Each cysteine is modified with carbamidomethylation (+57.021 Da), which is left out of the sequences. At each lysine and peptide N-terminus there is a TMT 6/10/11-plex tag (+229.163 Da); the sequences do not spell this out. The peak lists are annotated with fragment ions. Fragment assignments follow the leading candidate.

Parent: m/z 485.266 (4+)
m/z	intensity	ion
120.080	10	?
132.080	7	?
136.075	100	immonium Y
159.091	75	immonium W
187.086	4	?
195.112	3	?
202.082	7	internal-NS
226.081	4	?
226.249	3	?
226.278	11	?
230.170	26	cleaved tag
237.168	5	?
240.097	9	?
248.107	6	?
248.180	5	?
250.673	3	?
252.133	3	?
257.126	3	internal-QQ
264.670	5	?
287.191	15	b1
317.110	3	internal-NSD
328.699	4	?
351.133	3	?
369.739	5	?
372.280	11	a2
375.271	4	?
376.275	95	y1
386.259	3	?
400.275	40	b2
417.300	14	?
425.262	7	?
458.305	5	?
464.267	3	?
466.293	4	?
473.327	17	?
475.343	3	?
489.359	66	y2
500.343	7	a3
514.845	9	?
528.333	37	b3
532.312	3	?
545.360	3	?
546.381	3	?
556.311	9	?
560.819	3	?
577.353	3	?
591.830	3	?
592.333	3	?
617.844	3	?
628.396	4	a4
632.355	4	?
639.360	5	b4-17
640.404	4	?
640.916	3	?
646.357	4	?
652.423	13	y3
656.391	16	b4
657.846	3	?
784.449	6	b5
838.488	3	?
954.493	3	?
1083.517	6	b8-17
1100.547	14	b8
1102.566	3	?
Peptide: GLQQQNSDWYLK
Conf.: 0.99
Modifications: only the fixed ones
Molecular formula: C82[13C]8H138N20[15N]2O25
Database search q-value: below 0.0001
From protein: Ras GTPase-activating-like protein IQGAP1 (IQGAP1, P46940)
Position in protein: 337-348
Residues whose order the peaks leave open: N6-D8

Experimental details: The sample analysed here came from Homo sapiens. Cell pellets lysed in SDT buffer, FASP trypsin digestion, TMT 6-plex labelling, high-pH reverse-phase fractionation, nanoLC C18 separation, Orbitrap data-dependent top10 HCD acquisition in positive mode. Sample conditions: strain: SaOS-2; material: osteosarcoma cells; tmt mix: MST4 overexpression and empty vector control, three replicates each. The digest was prepared with trypsin. Recorded with HCD fragmentation (instrument: Orbitrap Fusion).